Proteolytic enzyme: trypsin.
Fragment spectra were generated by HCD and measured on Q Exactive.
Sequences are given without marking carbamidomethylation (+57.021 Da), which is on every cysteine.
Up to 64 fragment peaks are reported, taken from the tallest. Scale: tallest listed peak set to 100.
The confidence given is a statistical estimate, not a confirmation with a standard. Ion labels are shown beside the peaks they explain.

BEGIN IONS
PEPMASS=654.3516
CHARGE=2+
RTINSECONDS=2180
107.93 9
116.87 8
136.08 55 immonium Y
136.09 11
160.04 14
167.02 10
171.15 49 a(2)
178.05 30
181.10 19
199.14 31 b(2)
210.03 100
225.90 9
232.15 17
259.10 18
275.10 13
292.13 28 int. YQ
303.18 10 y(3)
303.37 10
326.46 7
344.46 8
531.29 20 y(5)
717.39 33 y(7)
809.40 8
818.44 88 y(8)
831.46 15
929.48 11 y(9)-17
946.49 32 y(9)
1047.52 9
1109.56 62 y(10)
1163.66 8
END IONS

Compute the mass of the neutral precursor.
Result 1306.689 Da; calc: (m/z − 1.00728) × 2.

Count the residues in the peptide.
12 amino acid residues.

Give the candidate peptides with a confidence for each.
VVYQTSVVEGAR
Assignment confidence: secure, 99%